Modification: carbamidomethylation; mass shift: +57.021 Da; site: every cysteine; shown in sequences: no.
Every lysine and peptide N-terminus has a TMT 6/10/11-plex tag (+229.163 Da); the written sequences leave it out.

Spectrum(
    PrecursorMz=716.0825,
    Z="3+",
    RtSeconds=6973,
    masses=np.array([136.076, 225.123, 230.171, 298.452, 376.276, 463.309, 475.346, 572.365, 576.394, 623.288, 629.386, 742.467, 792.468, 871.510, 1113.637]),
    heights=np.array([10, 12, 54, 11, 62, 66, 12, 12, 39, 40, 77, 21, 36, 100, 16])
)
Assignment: TLQGLEIELQSELSK (99%)
PTMs: only the fixed ones; Formula: C89[13C]8H166N20[15N]2O31; Mass error: -1.9 ppm; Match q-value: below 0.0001; Source protein: Keratin 15 (krt15, B0UYS0); Residues: 329-343; Protein's organism: Danio rerio; Order not shown by the fragments: T1-Q3, I7-E8, L9-Q10, S11-E12
Assigned peaks: 376.276 = y1 | 463.309 = y2 | 576.394 = y3 | 792.468 = y5 | 572.365 = b3 | 629.386 = b4 | 742.467 = b5 | 871.510 = b6 | 1113.637 = b8 | 230.171 = tag ion

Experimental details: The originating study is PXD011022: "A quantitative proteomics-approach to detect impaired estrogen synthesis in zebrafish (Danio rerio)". Sample origin: Danio rerio. Zebrafish were exposed for 21 days to the aromatase inhibitor fadrozole at 0, 0.1, 1 and 10 µg/L in a fish short-term reproduction assay to link aromatase inhibition with reproductive effects. Liver and gonad proteomes of each sex were quantified by TMT-6plex, with the dose groups and replicates pooled into one multiplexed run per tissue. The proteins underwent trypsin digestion. MS instrument: Q Exactive.